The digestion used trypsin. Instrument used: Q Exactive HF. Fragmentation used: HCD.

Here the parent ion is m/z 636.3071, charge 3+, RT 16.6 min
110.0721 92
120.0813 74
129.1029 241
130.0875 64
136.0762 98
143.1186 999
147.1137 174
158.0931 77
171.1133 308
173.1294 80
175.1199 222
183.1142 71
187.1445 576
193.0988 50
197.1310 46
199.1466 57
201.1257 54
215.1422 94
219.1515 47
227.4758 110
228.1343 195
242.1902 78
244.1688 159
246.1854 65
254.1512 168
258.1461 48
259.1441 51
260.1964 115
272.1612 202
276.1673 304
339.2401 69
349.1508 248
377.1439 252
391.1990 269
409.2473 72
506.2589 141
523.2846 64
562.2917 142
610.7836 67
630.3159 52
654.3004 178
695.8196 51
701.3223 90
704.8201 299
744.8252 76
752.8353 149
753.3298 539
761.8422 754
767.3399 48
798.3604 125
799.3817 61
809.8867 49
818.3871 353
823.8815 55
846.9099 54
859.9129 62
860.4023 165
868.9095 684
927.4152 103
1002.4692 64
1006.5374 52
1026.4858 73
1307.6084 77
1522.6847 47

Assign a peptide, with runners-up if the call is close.
1. GITINTSH[Carbamidomethyl]VEYETETR 0.90

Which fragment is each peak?
110.0721 immonium H; 136.0762 immonium Y; 143.1186 a2; 158.0931 y1-17; 171.1133 b2; 175.1199 y1; 228.1343 int IN; 244.1688 a3; 254.1512 b3-18; 259.1441 y2-17; 272.1612 b3; 276.1673 y2; 506.2589 y4; 610.7836 y9^2; 630.3159 precursor-18^3; 654.3004 y10^2; 695.8196 y11-18^2; 704.8201 y11^2; 752.8353 y12-18^2; 753.3298 y12-17^2; 761.8422 y12^2; 798.3604 y6; 818.3871 y13^2; 859.9129 y14-18^2; 860.4023 y14-17^2; 868.9095 y14^2; 927.4152 y7; 1026.4858 y8; 1522.6847 y12

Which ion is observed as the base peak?
The peak at m/z 143.1186 is the ion a2, which here means the first 2 residues (GI), charge 1+, minus CO.

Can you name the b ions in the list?
b2 and b3.

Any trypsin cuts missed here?
No missed sites.

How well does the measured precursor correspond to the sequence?
m/z calculated: 636.3096. Resulting error: -3.9 ppm.